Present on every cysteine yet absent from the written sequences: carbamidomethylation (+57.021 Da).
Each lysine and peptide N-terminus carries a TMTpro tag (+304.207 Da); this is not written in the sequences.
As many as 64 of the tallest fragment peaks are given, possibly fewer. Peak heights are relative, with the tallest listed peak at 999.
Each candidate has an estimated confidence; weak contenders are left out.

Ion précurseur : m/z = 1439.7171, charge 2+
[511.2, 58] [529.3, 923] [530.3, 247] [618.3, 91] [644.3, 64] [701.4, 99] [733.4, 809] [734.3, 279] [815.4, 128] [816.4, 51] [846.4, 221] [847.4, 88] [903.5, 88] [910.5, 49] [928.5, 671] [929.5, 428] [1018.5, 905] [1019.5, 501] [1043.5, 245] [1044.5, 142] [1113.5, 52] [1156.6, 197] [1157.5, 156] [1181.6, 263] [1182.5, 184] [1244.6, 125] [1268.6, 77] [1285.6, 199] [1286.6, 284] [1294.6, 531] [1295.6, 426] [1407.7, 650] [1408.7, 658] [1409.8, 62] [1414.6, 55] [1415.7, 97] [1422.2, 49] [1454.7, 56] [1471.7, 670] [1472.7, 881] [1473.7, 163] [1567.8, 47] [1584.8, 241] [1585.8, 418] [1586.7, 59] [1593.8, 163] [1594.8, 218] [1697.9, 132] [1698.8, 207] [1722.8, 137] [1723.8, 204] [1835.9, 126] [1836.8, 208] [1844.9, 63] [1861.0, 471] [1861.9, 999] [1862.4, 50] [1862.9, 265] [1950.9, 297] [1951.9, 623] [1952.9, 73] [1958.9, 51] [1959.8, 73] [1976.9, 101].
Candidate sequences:
1. SPEDIGDYLIGEEIDINGDGSPLR, probability 99%
Mods: only the fixed ones; Theoretical neutral mass: 2877.4205 Da; Precursor error: -0.3 ppm; Share of listed intensity explained: 70%; Bonds covered: 18 of 23; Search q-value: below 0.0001; Source protein: Neutral metalloproteinase (KY5_5585c, A0A291QGM5); Neutral mass: 2877.420 Da; Order not shown by the fragments: P2-E3, G20-R24
Annotated peaks:
* 511.2 = y5-H2O
* 529.3 = y5
* 530.3 = y5 13C
* 618.3 = b3
* 644.3 = y6
* 701.4 = y7
* 733.4 = b4
* 734.3 = b4 13C
* 815.4 = y8
* 816.4 = y8 13C
* 846.4 = b5
* 847.4 = b5 13C
* 903.5 = b6
* 910.5 = y9-H2O
* 928.5 = y9
* 929.5 = y9 13C
* 1018.5 = b7
* 1019.5 = b7 13C
* 1043.5 = y10
* 1044.5 = y10 13C
* 1156.6 = y11
* 1157.5 = y11 13C
* 1181.6 = b8
* 1182.5 = b8 13C
* 1244.6 = y23^2+
* 1268.6 = y12-NH3
* 1285.6 = y12
* 1294.6 = b9
* 1295.6 = b9 13C
* 1407.7 = b10
* 1408.7 = b10 13C
* 1414.6 = y13
* 1454.7 = y14-NH3
* 1471.7 = y14
* 1567.8 = y15-NH3
* 1584.8 = y15
* 1593.8 = b12
* 1697.9 = y16
* 1722.8 = b13
* 1835.9 = b14
* 1861.0 = y17
* 1950.9 = b15
* 1958.9 = y18-NH3
* 1959.8 = y18-NH3 13C

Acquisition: The specimen is from Streptomyces formicae. Experimental condition: material: whole-cell biomass; medium: SFM agar; time: 5 days growth. The digesting enzyme was trypsin. How were the spectra acquired? On Orbitrap Eclipse, using CID. MS2 resolution: low (0.5 m/z tolerance).